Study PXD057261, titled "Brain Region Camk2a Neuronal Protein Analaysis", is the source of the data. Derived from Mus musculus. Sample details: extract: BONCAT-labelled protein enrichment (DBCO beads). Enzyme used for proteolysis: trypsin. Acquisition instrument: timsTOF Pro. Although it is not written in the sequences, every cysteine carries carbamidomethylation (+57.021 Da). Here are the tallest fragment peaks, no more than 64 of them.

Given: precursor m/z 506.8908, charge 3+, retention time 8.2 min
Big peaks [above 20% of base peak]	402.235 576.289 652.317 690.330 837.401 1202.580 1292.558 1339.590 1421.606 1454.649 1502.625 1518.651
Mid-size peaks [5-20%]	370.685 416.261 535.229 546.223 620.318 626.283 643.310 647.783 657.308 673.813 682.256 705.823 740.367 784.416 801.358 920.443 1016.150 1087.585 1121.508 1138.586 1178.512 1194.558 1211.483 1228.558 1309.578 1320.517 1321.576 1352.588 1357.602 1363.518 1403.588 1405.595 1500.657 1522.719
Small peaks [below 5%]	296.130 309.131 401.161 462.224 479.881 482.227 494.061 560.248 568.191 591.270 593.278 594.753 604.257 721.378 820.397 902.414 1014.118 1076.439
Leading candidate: PENGHM(ox)FNCIQR 0.99
Theoretical neutral mass: 1517.6504 Da
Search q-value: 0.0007
From protein: Glutathione S-transferase 3, mitochondrial (Mgst3, Q9CPU4)
Position in protein: 48-59
Taxon: Mus musculus
Observed mass: 1517.651 Da
Interpreted peaks:
y3 416.261
y4 576.289
y5 690.330
y6 837.401
y8 1121.508
y9 1178.512
y10 1292.558
y11 1421.606
b5 535.229
b6 682.256
y7-64 920.443
y10-64 1228.558
y11-64 1357.602
y11-18 1403.588
p 1518.651
internal-NGH 309.131